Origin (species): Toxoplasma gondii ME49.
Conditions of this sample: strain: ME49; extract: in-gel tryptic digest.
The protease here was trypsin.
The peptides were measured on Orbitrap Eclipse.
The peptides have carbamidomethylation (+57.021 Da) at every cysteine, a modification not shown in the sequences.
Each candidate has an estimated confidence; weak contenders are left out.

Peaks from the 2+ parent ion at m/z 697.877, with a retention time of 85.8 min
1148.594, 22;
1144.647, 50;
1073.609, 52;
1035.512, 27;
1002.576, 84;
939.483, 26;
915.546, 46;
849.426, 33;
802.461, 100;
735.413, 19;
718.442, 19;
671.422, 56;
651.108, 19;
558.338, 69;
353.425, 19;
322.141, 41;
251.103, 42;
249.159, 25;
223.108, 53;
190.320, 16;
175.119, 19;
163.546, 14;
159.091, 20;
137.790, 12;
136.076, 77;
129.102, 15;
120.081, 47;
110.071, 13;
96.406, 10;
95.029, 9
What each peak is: immonium Y (136.076), y1 (175.119), a2 (223.108), b2 (251.103), b3 (322.141), y5 (558.338), y6 (671.422), y7 (802.461), y8 (915.546), y9 (1002.576), y10 (1073.609), y11 (1144.647)
Sequence: SYAASLMIGLVNR, near certain, 99%
Mods: none
Calculated monoisotopic mass: 1393.7388 Da
Backbone bonds with an ion: 8 of 12
From protein: Phosphorylase family protein (TGME49_310640, A0A125YRW4)
Neutral mass: 1393.739 Da